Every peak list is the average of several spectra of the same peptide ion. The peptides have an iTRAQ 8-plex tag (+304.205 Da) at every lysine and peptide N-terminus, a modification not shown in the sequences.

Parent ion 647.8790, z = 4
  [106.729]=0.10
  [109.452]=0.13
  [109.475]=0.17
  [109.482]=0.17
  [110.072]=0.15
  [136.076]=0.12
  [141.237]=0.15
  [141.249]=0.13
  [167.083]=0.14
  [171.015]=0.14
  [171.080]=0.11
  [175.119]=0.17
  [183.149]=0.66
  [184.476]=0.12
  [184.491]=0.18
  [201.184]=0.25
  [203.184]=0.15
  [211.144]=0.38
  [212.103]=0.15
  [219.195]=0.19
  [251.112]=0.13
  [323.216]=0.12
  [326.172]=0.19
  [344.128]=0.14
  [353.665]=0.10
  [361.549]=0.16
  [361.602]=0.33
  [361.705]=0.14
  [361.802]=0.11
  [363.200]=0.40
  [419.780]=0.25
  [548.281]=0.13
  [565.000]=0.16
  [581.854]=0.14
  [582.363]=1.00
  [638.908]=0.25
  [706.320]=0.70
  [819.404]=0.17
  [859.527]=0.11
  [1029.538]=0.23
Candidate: TKPLDIPSVPILPMDTSR [90%]
Modifications: only the fixed ones | Elemental formula: C102[13C]14H198N28[15N]2O33S | Monoisotopic mass: 2587.4869 Da | Share of listed intensity explained: 41% | Bond coverage: 8 of 17 | Protein: Protein LUTEIN DEFICIENT 5, chloroplastic (CYP97A3, Q93VK5) | Residues: 570-587 | Protein's organism: Arabidopsis thaliana | Order not shown by the fragments: T1-K2, P3-D5, P7-V9, P10-I11, P13-D15, T16-S17
Explained peaks: 582.36 is b5^2, 706.32 is y6, 363.20 is y3, 638.91 is b6^2, 419.78 is b2^2, 1029.54 is y9, 326.17 is PLD internal, 175.12 is y1, 819.40 is y7, 344.13 is PMD internal, 353.67 is y6^2

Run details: The sample was taken from Arabidopsis thaliana. Acquired with HCD fragmentation.